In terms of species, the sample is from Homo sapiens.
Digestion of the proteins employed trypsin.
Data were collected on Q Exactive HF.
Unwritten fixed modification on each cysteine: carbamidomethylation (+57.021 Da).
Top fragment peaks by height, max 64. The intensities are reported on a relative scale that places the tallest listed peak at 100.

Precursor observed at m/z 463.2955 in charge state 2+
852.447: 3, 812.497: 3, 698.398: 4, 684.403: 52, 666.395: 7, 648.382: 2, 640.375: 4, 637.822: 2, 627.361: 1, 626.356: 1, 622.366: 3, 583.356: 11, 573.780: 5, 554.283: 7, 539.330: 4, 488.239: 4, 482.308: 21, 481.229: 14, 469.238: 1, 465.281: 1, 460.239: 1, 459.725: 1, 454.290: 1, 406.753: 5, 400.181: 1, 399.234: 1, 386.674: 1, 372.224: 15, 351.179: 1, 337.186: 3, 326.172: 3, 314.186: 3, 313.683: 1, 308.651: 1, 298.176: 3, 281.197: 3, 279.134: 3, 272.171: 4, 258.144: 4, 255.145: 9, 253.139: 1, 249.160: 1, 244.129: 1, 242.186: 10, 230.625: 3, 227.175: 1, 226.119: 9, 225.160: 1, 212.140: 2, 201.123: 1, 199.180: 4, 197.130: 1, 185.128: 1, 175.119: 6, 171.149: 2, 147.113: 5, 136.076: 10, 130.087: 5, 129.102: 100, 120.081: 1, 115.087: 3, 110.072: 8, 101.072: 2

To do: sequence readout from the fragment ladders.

For precursor m/z 463.2955 and charge 2+: neutral mass 924.576 Da.

y ions read from the C-terminal end; the starting point is water plus a proton (19.018):
y1 175.119: +156.101 = R
y2 272.171: +97.052 = P
y4 482.308: +210.137 = a gap, perhaps L/I + P
y5 583.356: +101.048 = T
y6 684.403: +101.047 = T
y7 812.497: +128.094 = K
What is left from the last y ion to MH+: 113.09 = L/I

These singly charged ions give only part of the sequence: LKTT{210.137}PR. L is written for L/I.

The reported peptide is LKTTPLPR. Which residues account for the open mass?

PL weighs 210.137, for the gap of 210.137.
Its calculated mass is 924.576 Da, and the precursor gives 924.576.

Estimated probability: 0.99
Fragment ions:
m/z 684.403: y6
m/z 482.308: y4
m/z 583.356: y5
m/z 242.186: b2
m/z 255.145: y2-NH3
m/z 666.395: y6-H2O
m/z 175.119: y1
m/z 406.753: y7²⁺
m/z 272.171: y2
m/z 812.497: y7
m/z 454.290: p-H2O²⁺
m/z 465.281: y4-NH3
m/z 225.160: b2-NH3